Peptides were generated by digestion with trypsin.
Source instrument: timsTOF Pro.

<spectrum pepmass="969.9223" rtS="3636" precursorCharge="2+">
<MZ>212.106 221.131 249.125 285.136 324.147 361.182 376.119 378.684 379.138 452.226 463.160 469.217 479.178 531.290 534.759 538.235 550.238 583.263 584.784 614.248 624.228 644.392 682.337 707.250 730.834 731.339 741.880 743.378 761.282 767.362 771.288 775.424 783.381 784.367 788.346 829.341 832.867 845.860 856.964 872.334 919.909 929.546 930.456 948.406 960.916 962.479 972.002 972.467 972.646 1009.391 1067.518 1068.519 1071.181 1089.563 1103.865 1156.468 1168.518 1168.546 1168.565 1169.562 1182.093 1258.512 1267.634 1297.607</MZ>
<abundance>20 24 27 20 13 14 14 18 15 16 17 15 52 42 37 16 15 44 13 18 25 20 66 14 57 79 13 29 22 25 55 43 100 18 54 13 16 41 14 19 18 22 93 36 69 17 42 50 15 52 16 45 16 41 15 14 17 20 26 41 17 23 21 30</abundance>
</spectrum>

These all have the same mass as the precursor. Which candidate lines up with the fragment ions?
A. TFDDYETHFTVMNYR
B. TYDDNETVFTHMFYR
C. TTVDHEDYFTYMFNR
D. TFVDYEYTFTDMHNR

Choose A, TFDDYETHFTVMNYR.

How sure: very high, 99%
Ions assigned: 452.23 -> y3; 583.26 -> y4; 682.34 -> y5; 783.38 -> y6; 930.46 -> y7; 1067.52 -> y8; 1168.57 -> y9; 584.78 -> y9++; 1297.61 -> y10; 730.83 -> y11++; 788.35 -> y12++; 845.86 -> y13++; 249.13 -> b2; 479.18 -> b4; 771.29 -> b6; 872.33 -> b7; 1009.39 -> b8; 1156.47 -> b9; 624.23 -> b5-H2O; 221.13 -> a2; 960.92 -> parent-H2O++; 285.14 -> internal HF; 731.34 -> y11++ iso1